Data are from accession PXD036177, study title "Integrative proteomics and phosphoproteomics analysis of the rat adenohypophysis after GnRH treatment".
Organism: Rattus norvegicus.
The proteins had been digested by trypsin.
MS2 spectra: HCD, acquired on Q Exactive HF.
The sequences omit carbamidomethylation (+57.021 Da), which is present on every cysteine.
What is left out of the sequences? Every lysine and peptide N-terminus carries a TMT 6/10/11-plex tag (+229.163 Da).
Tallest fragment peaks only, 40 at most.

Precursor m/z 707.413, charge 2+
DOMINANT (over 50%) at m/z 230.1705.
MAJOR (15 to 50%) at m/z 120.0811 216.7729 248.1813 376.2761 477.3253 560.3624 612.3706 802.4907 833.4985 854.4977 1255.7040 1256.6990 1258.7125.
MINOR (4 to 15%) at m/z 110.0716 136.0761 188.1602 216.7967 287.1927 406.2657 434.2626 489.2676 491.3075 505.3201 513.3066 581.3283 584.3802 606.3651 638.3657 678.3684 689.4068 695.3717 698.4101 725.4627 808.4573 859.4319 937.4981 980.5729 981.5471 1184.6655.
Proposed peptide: GFFGGLETK
Reliability: secure
Calculated mass: 1412.8069 Da
Explained intensity: 44%
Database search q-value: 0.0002
Source protein: SBF1/SBF2 domain-containing protein (6430548M08Rikl, A6IZL7)
Taxon: Rattus norvegicus
Precursor neutral mass: 1412.811 Da
Order not fixed by the main ion series: none
Fragment assignments: 376.2761 y1; 477.3253 y2; 606.3651 y3; 833.4985 y6; 980.5729 y7; 287.1927 b1; 434.2626 b2; 581.3283 b3; 695.3717 b5; 808.4573 b6; 937.4981 b7; 406.2657 a2; 698.4101 prec-H2O^2; 120.0811 immonium F; 230.1705 intact tag